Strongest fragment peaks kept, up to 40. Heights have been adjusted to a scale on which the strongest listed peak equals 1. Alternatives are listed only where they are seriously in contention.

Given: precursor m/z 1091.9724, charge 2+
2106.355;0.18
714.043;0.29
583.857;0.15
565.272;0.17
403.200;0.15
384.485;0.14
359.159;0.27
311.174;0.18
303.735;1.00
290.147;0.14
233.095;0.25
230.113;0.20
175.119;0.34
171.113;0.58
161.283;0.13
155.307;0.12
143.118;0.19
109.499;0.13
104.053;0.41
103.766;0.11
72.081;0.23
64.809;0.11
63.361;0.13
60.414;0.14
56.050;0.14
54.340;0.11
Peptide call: AVMTGAELDEMPEEDFQDR
ID confidence: fairly confident, 90%
PTMs: none
Chemical formula: C90H139N23O36S2
Theoretical neutral mass: 2181.9194 Da
Intensity explained: 45%
Bonds covered: 5 of 18
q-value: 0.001
Protein match: P-type Ca(2+) transporter (pacL, A0A3F3H4F5)
Protein positions: 573-591
Observed mass: 2181.930 Da
Fragment matches:
2106.355;0.18 "?"
714.043;0.29 "?"
583.857;0.15 "?"
565.272;0.17 "y4"
403.200;0.15 "b4"
384.485;0.14 "?"
359.159;0.27 "internal TGAE"
311.174;0.18 "?"
303.735;1.00 "?"
290.147;0.14 "y2"
233.095;0.25 "?"
230.113;0.20 "internal TGA"
175.119;0.34 "y1"
171.113;0.58 "b2"
161.283;0.13 "?"
155.307;0.12 "?"
143.118;0.19 "a2"
109.499;0.13 "?"
104.053;0.41 "imm(M)"
103.766;0.11 "?"
72.081;0.23 "imm(V)"
64.809;0.11 "?"
63.361;0.13 "?"
60.414;0.14 "?"
56.050;0.14 "?"
54.340;0.11 "?"

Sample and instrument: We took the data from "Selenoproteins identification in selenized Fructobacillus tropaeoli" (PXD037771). The biological source of the sample is Fructobacillus tropaeoli. Conditions of this sample: strain: CRL 2034; material: cell-free extract; medium: MRSf; time: 24 h growth; extract: size-exclusion chromatography selenium peak fraction, trypsin digest. The digesting enzyme was trypsin. Data were collected with HCD fragmentation on Q Exactive HF.